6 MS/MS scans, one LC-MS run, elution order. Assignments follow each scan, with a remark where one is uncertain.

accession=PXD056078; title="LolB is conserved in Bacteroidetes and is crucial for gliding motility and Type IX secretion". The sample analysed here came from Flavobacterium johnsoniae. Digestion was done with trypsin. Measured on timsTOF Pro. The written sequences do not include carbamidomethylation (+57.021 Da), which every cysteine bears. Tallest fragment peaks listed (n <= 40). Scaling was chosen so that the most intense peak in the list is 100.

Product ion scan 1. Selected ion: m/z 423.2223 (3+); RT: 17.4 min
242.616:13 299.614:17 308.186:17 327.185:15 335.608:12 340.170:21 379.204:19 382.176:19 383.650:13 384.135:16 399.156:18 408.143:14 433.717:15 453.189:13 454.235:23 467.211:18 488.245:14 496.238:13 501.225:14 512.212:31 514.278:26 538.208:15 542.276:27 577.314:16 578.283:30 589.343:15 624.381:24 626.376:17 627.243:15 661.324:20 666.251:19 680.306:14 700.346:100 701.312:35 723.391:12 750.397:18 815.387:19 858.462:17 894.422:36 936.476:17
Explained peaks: 624.38 y6 | 577.31 y11(2+) | 701.31 b8 | 467.21 b10-H2O(2+)
Top candidate: GGSAHSFGIHVAK, probability 0.90
Mods: none
Elemental formula: C56H86N18O16
Measured neutral mass: 1266.645 Da

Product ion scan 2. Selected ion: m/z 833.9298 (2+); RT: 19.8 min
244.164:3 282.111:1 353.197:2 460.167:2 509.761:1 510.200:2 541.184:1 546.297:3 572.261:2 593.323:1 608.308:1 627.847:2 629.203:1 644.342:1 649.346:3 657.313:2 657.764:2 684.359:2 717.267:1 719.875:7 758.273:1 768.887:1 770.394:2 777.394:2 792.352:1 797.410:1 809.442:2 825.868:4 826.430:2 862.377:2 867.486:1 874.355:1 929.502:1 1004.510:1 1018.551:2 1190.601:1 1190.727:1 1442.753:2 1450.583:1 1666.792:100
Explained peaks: 244.16 y2 | 649.35 y6 | 684.36 y12(2+) | 719.88 y13(2+) | 777.39 y14(2+) | 657.31 b6 | 509.76 b9(2+) | 768.89 y14-NH3(2+)
Top candidate: IDANDKTFIGNPHPK, probability 0.90
Mods: none
Elemental formula: C74H115N21O23
Measured neutral mass: 1665.845 Da

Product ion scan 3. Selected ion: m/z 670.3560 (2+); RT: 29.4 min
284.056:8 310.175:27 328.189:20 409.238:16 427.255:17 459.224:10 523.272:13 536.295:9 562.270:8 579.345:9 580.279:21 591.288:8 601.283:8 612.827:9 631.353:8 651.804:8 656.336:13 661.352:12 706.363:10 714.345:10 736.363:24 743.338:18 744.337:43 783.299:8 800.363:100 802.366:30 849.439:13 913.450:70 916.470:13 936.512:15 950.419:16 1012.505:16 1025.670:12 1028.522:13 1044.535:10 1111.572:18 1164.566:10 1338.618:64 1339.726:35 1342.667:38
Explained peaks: 580.28 y5 | 743.34 y6 | 800.36 y7 | 913.45 y8 | 1012.51 y9 | 1111.57 y10 | 328.19 b3 | 427.26 b4 | 562.27 y5-H2O | 736.36 y7-CH4SO | 310.18 b3-H2O | 409.24 b4-H2O | 579.35 b6-H2O | 1028.52 b10-H2O | 661.35 precursor-H2O(2+)
Top candidate: EVVVIGYGTQM[+15.9949]K, probability 0.99
Mods: oxidation on M11
Elemental formula: C59H98N14O19S
Measured neutral mass: 1338.697 Da

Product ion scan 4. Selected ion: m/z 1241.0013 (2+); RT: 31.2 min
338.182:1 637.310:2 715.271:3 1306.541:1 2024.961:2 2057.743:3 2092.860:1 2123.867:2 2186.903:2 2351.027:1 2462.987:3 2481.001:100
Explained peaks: 338.18 y2 | 637.31 y5 | 2186.90 y18 | 715.27 b5 | 2481.00 precursor
Top candidate: MYEQYGQEFSSDESYNNAYR, probability 0.60
Measured neutral mass: 2479.988 Da

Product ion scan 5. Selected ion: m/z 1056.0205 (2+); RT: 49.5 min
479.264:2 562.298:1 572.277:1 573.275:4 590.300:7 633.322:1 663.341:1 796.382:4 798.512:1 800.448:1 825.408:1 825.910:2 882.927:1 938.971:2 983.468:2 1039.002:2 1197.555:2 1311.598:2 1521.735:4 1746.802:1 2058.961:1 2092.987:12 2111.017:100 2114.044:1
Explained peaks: 633.32 y5 | 796.38 y6 | 1197.56 y9 | 1311.60 y10 | 1521.74 y12 | 825.41 y13(2+) | 938.97 y15(2+) | 590.30 b5 | 1746.80 y14-NH3 | 572.28 b5-H2O | 573.28 b5-NH3 | 562.30 a5 | 2111.02 precursor | 825.91 y13(2+)+i
Top candidate: FSLNQPINTNWYDEITR, probability 0.90
Mods: none
Elemental formula: C95H139N25O30
Measured neutral mass: 2110.026 Da

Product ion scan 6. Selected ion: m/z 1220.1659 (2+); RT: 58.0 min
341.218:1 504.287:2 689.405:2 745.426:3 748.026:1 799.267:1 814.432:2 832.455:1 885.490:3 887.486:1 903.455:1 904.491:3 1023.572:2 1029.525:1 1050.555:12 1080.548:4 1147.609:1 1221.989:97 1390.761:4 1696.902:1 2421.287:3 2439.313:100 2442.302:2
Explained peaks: 1080.55 y10 | 745.43 b8 | 832.46 b9 | 1050.56 b11 | 1147.61 b12 | 903.46 y18-NH3(2+) | 814.43 b9-H2O | 885.49 b10-H2O | 2439.31 precursor
Top candidate: IGIVAYAGSAFPVLPITSDYSVAK, probability 0.60
Measured neutral mass: 2438.317 Da